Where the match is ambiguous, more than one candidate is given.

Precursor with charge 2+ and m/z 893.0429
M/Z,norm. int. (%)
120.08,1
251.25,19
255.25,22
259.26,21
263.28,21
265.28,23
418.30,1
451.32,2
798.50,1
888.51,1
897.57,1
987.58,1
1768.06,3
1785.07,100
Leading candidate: [+304.2071]-LGGNEIVSFLK[+304.2071]
Confidence: strong
PTMs: a TMTpro tag on the N-terminus and a TMTpro tag on K11; Elemental formula: C70[13C]14H139N15[15N]4O22; Precursor error: +1.1 ppm; Share of listed intensity explained: 50%; Bond coverage: 4 of 10; Residues whose order the peaks leave open: G2-I6, S8-L10
Fragment annotation: Imm-F (120.08) | b1 (418.30) | y1 (451.32) | y4 (798.50) | b6 (888.51) | y5 (897.57) | b7 (987.58) | parent (1785.07)

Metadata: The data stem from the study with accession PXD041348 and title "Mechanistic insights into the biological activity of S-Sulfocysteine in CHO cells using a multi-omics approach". Sample source (organism): Cricetulus griseus. Sample conditions: run type: fraction series; strain: CHO-K1 GS; material: cells; extract: tryptic peptides, high pH reversed-phase fraction; fraction: fraction 4. Proteolysis: trypsin. Source instrument: timsTOF Pro.